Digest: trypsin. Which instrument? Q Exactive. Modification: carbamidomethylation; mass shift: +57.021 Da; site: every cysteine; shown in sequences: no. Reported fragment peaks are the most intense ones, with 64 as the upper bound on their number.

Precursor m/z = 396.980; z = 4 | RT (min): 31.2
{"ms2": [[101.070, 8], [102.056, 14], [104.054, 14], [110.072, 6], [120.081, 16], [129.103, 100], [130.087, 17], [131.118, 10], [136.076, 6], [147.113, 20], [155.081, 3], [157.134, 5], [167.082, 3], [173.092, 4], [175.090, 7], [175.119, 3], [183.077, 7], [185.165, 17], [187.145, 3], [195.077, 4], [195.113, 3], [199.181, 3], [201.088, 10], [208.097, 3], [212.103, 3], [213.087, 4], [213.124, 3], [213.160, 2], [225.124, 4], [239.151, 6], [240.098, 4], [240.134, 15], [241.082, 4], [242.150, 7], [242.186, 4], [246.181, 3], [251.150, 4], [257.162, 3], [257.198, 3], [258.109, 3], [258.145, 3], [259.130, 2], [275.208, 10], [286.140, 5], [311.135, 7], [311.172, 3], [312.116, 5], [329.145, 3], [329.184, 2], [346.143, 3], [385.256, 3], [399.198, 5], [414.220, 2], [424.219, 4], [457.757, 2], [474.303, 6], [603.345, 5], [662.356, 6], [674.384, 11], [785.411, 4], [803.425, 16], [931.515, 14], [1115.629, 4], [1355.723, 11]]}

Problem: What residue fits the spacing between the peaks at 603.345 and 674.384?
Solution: A difference of 71.039 is observed; it matches alanine (A), residue mass 71.037.

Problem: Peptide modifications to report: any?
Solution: No modification to report.

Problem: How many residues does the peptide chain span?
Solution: It contains 14 residues.

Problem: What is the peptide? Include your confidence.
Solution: VLQEAIKEAEAQKK
Match probability: 99%

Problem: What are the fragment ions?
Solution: 129.103 y1-H2O, 147.113 y1, 130.087 y1-NH3, 185.165 a2, 803.425 y7, 102.056 imm E, 931.515 y8, 1355.723 y12-NH3, 674.384 y6, 275.208 y2, 101.070 imm Q, 311.135 int QEA-H2O, 474.303 y4, 603.345 y5, 785.411 y7-H2O, 1115.629 y10, 329.145 int QEA, 385.256 y3-H2O, 257.198 y2-H2O, 329.184 y6-NH3^2, 213.160 b2, 457.757 y8-NH3^2

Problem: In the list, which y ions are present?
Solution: y1, y2, y4, y5, y6, y7, y8 and y10.